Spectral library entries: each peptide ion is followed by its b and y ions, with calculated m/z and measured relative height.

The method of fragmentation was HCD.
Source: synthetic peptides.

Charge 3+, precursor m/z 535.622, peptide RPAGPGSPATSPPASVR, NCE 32
175.119	38	y1
254.161	11	b2
265.158	52	y5(2+)
312.167	57	b7(2+)
313.685	403	y6(2+)
325.198	12	b3
360.693	73	b8(2+)
382.220	22	b4
396.212	59	b9(2+)
432.257	22	y4
446.735	46	b10(2+)
490.251	19	b11(2+)
491.769	21	y10(2+)
529.309	278	y5
535.285	25	y11(2+)
536.294	37	b6
623.326	402	b7
626.362	999	y6
713.394	156	y7
791.416	201	b9
814.442	122	y8
885.479	44	y9
892.464	40	b10
979.496	111	b11
982.532	11	y10

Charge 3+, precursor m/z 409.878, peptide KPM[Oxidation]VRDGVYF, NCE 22
166.086	356	y1
226.155	3	b2
329.150	57	y2
372.197	8	b6(2+)
400.708	19	b7(2+)
428.218	4	y3
428.222	4	y7(2+)
450.242	387	b8(2+)
531.774	999	b9(2+)
743.387	2	b6
800.408	3	b7
899.477	24	b8

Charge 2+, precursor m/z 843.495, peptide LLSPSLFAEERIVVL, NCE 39
132.102	55	y1
227.175	720	b2
231.170	116	y2
314.207	142	b3
411.260	29	b4
498.292	67	b5
599.424	233	y5
728.466	436	y6
857.509	285	y7
928.546	700	y8
958.524	53	b9
1075.615	999	y9
1188.699	330	y10
1243.668	46	b11
1275.731	423	y11
1372.783	568	y12
1459.816	405	y13
1572.900	26	y14

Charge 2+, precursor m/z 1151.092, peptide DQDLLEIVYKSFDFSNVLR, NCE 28
175.119	275	y1
359.120	288	b3
472.204	304	b4
714.330	303	b6
735.415	270	y6
794.430	227	y13(2+)
827.415	165	b7
858.951	212	y14(2+)
972.035	198	y16(2+)
1029.549	166	y17(2+)
1084.542	665	y9
1212.637	436	y10
1375.700	999	y11
1474.769	628	y12
1587.853	244	y13
1716.896	307	y14

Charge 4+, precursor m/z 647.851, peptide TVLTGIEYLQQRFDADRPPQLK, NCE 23
147.113	6	y1
201.123	288	b2
260.197	3	y2
314.207	58	b3
369.735	12	y6(2+)
415.255	33	b4
462.767	14	y8(2+)
472.277	6	b5
533.618	6	y13(3+)
571.313	6	y14(3+)
582.361	3	y5
585.361	5	b6
593.814	21	y10(2+)
625.667	21	y15(3+)
668.681	65	y16(3+)
669.681	6	b17(3+)
706.376	50	y17(3+)
725.383	258	y18(3+)
735.894	3	y12(2+)
738.462	2	y6
759.066	406	y19(3+)
796.760	999	y20(3+)
799.924	6	y13(2+)
829.783	11	y21(3+)
832.936	2	b14(2+)
856.466	7	y14(2+)
937.997	11	y15(2+)
1002.518	18	y16(2+)
1059.061	3	y17(2+)
1087.571	13	y18(2+)
1138.095	2	y19(2+)

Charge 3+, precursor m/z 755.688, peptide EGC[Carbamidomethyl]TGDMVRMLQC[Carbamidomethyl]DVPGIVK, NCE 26
147.113	297	y1
187.071	47	b2
347.102	186	b3
513.340	318	y5
569.228	64	b10(2+)
708.379	432	y12(2+)
757.913	255	y13(2+)
823.433	282	y14(2+)
880.946	319	y15(2+)
887.466	304	y8
909.457	999	y16(2+)
959.981	907	y17(2+)
1015.524	269	y9

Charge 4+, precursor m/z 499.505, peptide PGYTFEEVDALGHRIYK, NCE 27
147.113	114	y1
318.145	105	b3
387.224	46	y6(2+)
391.224	98	y10(3+)
419.193	268	b4
443.767	145	y7(2+)
479.285	221	y8(2+)
536.799	999	y9(2+)
566.261	235	b5
586.333	659	y10(2+)
650.854	633	y11(2+)
695.304	129	b6
715.375	244	y12(2+)
773.442	120	y6
824.346	183	b7

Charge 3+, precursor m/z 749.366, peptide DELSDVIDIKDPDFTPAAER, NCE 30
175.119	136	y1
245.077	233	b2
272.148	206	y5(2+)
304.162	33	y2
322.672	36	y6(2+)
358.161	999	b3
375.199	55	y3
445.193	70	b4
446.236	87	y4
502.246	177	y9(2+)
543.289	933	y5
560.220	30	b5
623.807	293	y11(2+)
644.336	267	y6
659.288	75	b6
680.349	204	y12(2+)
728.346	40	b13(2+)
737.862	156	y13(2+)
772.372	46	b7
791.405	334	y7
887.399	65	b8
906.432	115	y8
936.449	40	b17(2+)
944.968	271	y17(2+)
1000.483	95	b9
1003.484	987	y9
1118.511	430	y10
1243.605	65	b11
1246.606	189	y11
1359.690	44	y12
1474.717	41	y13